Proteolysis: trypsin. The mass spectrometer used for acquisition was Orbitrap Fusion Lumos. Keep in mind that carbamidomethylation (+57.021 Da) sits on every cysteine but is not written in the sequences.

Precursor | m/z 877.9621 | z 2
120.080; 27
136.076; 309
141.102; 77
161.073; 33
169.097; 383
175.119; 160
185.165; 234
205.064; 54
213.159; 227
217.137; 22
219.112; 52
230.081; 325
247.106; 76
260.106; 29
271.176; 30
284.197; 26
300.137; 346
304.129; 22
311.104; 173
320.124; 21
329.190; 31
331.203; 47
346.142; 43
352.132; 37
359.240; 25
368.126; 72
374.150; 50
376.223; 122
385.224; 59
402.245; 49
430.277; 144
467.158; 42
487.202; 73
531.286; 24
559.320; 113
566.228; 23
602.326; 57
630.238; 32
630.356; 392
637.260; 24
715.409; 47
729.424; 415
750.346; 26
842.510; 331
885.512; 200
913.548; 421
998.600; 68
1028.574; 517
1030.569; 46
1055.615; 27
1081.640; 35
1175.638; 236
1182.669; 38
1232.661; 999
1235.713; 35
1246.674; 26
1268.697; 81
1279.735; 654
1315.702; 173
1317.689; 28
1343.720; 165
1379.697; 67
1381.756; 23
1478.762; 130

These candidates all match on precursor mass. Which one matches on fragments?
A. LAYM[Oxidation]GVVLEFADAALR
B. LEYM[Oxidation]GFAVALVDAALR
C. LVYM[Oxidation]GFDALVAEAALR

LVYM[Oxidation]GFDALVAEAALR, option C. b and y ions with a match: 3 for A, 4 for B and 14 for C.

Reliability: 99%
Matched peaks:
ion	m/z
y1	175.119
y3	359.240
y4	430.277
y5	559.320
y6	630.356
y7	729.424
y8	842.510
y9	913.548
y10	1028.574
y11	1175.638
y12	1232.661
y13	1379.697
b2	213.159
b3	376.223
y2-NH3	271.176
y13-CH4SO	1315.702
y14-CH4SO	1478.762
a2	185.165
internal-M[Oxidation]G	205.064
internal-ALV	284.197
internal-YM[Oxidation]	311.104
internal-GFD	320.124
internal-M[Oxidation]GF	352.132
internal-YM[Oxidation]G	368.126
internal-M[Oxidation]GFD	467.158
imm. F	120.080
imm. Y	136.076